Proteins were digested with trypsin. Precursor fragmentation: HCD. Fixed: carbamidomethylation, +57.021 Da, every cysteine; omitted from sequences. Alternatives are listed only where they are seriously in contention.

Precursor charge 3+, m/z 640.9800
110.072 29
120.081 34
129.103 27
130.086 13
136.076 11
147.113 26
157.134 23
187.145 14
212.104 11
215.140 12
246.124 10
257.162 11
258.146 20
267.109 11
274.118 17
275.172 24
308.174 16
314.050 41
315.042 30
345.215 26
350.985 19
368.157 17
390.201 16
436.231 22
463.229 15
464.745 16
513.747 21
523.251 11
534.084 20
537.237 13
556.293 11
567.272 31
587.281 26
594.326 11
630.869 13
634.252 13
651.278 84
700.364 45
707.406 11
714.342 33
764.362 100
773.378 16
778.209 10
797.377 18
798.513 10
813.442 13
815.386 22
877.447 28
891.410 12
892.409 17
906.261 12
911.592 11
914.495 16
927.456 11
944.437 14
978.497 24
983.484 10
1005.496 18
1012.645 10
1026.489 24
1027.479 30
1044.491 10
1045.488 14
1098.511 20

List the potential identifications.
VAHQMFTQTLLNM(ox)DQK - high

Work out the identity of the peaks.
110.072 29 immonium H
120.081 34 immonium F
129.103 27 y1-H2O
130.086 13 y1-NH3
136.076 11 n/a
147.113 26 y1
157.134 23 n/a
187.145 14 internal TL-CO
212.104 11 n/a
215.140 12 internal TL
246.124 10 n/a
257.162 11 y2-H2O
258.146 20 y2-NH3
267.109 11 n/a
274.118 17 n/a
275.172 24 y2
308.174 16 b3
314.050 41 n/a
315.042 30 n/a
345.215 26 n/a
350.985 19 n/a
368.157 17 n/a
390.201 16 y3
436.231 22 b4
463.229 15 n/a
464.745 16 n/a
513.747 21 b9-H2O++
523.251 11 n/a
534.084 20 n/a
537.237 13 y4
556.293 11 n/a
567.272 31 b5
587.281 26 y5-CH4SO
594.326 11 n/a
630.869 13 n/a
634.252 13 y5-NH3
651.278 84 y5
700.364 45 y6-CH4SO
707.406 11 n/a
714.342 33 b6
764.362 100 y6
773.378 16 n/a
778.209 10 n/a
797.377 18 b7-H2O
798.513 10 n/a
813.442 13 n/a
815.386 22 b7
877.447 28 y7
891.410 12 n/a
892.409 17 n/a
906.261 12 n/a
911.592 11 n/a
914.495 16 y8-CH4SO
927.456 11 n/a
944.437 14 n/a
978.497 24 y8
983.484 10 n/a
1005.496 18 n/a
1012.645 10 n/a
1026.489 24 b9-H2O
1027.479 30 b9-NH3
1044.491 10 b9
1045.488 14 n/a
1098.511 20 n/a

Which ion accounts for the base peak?
You are looking at y6 at m/z 764.362, which corresponds to the last 6 residues (LNMDQK), charge 1+.

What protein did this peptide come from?
Caspase-5 (CASP5, P51878), residues 124 to 139.

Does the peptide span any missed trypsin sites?
No, none.